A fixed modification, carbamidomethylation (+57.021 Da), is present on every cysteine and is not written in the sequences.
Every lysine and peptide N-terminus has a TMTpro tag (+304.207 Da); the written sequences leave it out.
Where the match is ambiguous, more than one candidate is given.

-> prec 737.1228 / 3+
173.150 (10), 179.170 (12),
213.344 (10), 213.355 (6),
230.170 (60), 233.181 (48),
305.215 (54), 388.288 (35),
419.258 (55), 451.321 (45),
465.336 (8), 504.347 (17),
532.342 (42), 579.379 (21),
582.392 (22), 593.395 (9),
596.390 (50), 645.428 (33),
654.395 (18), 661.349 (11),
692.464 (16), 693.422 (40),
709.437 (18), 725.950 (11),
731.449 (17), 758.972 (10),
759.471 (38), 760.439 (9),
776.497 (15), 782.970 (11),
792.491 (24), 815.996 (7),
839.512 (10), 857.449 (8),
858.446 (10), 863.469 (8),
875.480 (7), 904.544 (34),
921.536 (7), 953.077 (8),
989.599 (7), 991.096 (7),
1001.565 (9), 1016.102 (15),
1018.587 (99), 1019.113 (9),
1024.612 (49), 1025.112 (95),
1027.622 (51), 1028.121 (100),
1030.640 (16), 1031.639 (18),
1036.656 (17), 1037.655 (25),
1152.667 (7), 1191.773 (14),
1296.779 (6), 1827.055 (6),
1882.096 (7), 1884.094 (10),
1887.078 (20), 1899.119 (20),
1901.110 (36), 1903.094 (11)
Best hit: NILNKPEVNQK - 0.99
Monoisotopic mass: 2208.3412 Da; Mass error: +2.4 ppm; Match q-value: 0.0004; From protein: Kinesin-like protein KIF11 (KIF11, P52732); Neutral mass: 2208.347 Da; Stretches of unproven order: none
Fragment matches: 1018.587 (y6), 419.258 (b1), 305.215 (whole tag), 596.390 (b5++), 451.321 (y1), 532.342 (b2), 693.422 (y3), 759.471 (b4), 645.428 (b3), 792.491 (y4), 579.379 (y2), 709.437 (b7++), 731.449 (parent-NH3+++), 504.347 (a2), 1191.773 (b5), 725.950 (y7++), 782.970 (y8++), 839.512 (y9++), 758.972 (b8++), 1001.565 (y6-NH3), 921.536 (y5), 815.996 (b9++)

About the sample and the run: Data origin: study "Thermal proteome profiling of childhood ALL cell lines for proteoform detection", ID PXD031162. Species of origin: Homo sapiens. Experimental condition: material: cells; health: childhood B cell precursor acute lymphoblastic leukemia; extract: soluble protein after heat treatment; fraction: 55. Digestion protease: trypsin. For these measurements the instrument was Q Exactive HF and fragmentation was done by HCD.